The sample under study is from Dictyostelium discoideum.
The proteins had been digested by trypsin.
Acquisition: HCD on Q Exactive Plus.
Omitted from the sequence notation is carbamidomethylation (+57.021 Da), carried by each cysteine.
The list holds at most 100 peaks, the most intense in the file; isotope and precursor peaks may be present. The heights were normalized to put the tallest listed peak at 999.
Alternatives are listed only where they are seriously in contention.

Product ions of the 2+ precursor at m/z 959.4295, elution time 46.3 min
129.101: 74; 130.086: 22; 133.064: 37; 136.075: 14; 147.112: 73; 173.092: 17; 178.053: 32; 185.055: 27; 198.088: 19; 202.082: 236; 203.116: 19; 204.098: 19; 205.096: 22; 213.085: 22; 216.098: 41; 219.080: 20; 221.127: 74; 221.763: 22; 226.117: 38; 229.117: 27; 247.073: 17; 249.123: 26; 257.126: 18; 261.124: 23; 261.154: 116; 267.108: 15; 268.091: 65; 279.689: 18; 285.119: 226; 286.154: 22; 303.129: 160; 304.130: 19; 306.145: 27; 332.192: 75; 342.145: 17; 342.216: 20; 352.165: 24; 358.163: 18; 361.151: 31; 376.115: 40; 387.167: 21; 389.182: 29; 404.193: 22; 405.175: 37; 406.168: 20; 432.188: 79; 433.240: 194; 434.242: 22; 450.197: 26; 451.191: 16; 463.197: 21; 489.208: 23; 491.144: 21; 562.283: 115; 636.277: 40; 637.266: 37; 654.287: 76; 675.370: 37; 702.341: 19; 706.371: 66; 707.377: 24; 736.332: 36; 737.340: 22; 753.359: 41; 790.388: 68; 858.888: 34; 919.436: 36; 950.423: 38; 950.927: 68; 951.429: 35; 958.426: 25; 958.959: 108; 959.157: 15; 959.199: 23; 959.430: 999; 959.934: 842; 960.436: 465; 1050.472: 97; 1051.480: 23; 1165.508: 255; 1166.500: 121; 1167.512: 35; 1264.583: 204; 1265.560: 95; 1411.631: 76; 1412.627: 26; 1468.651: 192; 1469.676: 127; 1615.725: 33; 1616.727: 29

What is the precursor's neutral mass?
Multiplying (m/z − 1.00728) by 2 gives a neutral mass of 1916.844 Da.

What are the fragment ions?
129.101 → y1-H2O
130.086 → y1-NH3
147.112 → y1
173.092 → internal-TA
185.055 → b2-NH3
198.088 → internal-NT-H2O
202.082 → b2
205.096 → internal-FG
216.098 → internal-NT
219.080 → internal-DM-CO
221.127 → internal-TF-CO
229.117 → internal-DL
247.073 → internal-DM
249.123 → internal-TF
261.154 → y2
285.119 → b3-H2O
303.129 → b3
304.130 → b3 13C
306.145 → internal-TFG
332.192 → y3
352.165 → internal-FGF
358.163 → internal-EDL
376.115 → internal-DME
432.188 → b4-H2O
433.240 → y4
434.242 → y4 13C
450.197 → b4
489.208 → b5-H2O
491.144 → internal-DMED
562.283 → y5
636.277 → b6-H2O
637.266 → b6-NH3
654.287 → b6
675.370 → y6
736.332 → b7-NH3
737.340 → b7-NH3 13C
753.359 → b7
790.388 → y7
858.888 → y15 2+
919.436 → y8
950.423 → precursor-H2O 2+
950.927 → precursor-NH3 2+
951.429 → precursor-NH3 2+ 13C
959.430 → precursor 2+
959.934 → precursor 2+ 13C
960.436 → precursor 2+ 13C2
1050.472 → y9
1051.480 → y9 13C
1165.508 → y10
1264.583 → y11
1411.631 → y12
1412.627 → y12 13C
1468.651 → y13
1615.725 → y14
1616.727 → y14 13C

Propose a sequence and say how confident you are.
1. SNTFGFVDMEDLETANK - 0.99

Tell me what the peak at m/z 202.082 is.
That's b2 at m/z 202.082, in other words the first 2 residues (SN), charge 1+.

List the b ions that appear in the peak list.
b2, b3, b4, b6 and b7.

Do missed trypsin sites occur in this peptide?
No missed cleavages.